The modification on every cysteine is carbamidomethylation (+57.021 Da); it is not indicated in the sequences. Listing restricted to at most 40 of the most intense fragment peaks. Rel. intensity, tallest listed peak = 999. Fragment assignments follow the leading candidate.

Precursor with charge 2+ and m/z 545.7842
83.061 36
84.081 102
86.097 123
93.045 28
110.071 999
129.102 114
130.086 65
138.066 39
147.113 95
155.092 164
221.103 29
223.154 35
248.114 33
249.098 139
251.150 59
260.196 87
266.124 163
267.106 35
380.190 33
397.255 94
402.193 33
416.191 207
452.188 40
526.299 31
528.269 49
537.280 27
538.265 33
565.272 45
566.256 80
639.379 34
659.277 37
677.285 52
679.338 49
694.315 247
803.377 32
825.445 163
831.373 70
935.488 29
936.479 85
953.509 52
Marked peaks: y1+ at 147.113, y2+ at 260.196, y3+ at 397.255, y4+ at 526.299, y5+ at 639.379, y7+ at 825.445, y8+ at 953.509, b2+ at 266.124, b4+ at 452.188, b5+ at 565.272, b6+ at 694.315, b7+ at 831.373, b7++ at 416.191, y1-H2O+ at 129.102, y1-NH3+ at 130.086, y8-H2O+ at 935.488, y8-NH3+ at 936.479, b2-H2O+ at 248.114, b2-NH3+ at 249.098, b6-NH3+ at 677.285, a5+ at 537.280, a7+ at 803.377, int. HL-CO at 223.154, int. HL at 251.150, int. EH at 267.106, int. IEH at 380.190, K-NH3 immonium at 84.081, L/I immonium at 86.097, H immonium at 110.071
Best candidate: HQGEIEHLK
Reliability: 0.99
PTMs: none; Formula: C47H75N15O15; Theoretical neutral mass: 1089.5567 Da; Mass error: -2.6 ppm; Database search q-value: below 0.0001; Source protein: Mitochondria-eating protein (MEDL_34499, A0A8S3SQH1); Position in protein: 150-158; Protein's organism: Mytilus edulis; Measured neutral mass: 1089.554 Da

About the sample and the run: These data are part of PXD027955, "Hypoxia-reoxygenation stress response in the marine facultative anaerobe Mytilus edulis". organism=Mytilus edulis. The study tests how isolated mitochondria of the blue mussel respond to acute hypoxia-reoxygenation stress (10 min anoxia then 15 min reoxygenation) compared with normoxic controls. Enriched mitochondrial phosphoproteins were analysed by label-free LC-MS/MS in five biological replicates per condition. Enzymatic digestion was performed using trypsin. Spectra from Q Exactive.